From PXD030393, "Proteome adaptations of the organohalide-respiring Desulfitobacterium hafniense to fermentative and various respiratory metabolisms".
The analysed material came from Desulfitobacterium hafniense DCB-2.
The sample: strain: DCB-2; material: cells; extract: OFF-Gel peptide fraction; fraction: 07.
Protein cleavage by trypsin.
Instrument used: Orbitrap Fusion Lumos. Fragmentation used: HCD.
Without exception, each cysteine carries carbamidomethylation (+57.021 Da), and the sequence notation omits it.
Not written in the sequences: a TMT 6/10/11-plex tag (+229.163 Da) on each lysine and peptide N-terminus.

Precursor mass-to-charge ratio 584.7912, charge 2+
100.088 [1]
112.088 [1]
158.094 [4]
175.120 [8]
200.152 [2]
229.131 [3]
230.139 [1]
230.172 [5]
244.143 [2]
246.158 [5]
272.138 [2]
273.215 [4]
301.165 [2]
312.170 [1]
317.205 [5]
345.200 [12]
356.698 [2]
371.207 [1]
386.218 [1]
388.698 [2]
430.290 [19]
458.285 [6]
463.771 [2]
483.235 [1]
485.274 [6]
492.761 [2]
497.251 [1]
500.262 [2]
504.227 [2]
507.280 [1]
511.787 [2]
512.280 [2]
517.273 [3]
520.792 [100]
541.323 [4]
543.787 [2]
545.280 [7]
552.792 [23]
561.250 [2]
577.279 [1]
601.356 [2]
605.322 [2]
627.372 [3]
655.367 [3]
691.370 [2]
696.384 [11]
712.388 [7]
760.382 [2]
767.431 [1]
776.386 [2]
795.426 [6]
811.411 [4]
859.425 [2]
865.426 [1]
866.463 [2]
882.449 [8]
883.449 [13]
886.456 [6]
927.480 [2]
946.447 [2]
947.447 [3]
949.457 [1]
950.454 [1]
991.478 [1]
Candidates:
1. DIM(+15.99)NGM(+15.99)AR | very high, 99%
Monoisotopic mass: 1167.5579 Da | Bond coverage: 6 of 7 | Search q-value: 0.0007 | Protein match: Citrate synthase (Dhaf_0903, B8FY79) | Protein positions: 145-152 | Protein's organism: Desulfitobacterium hafniense | Precursor neutral mass: 1167.568 Da | Order not fixed by the main ion series: N4-G5
Matched peaks:
* 112.088 = Imm-R-NH3
* 158.094 = y1-NH3
* 175.120 = y1
* 229.131 = y2-NH3
* 230.172 = intact tag
* 246.158 = y2
* 317.205 = a1
* 345.200 = b1
* 386.218 = y4-CH4SO
* 430.290 = a2
* 458.285 = b2
* 500.262 = y5-CH4SO
* 541.323 = b3-CH4SO
* 552.792 = parent-CH4SO^2
* 605.322 = b3
* 655.367 = b4-CH4SO
* 712.388 = b5-CH4SO
* 760.382 = y7-CH4SO
* 776.386 = b5
* 859.425 = b6-CH4SO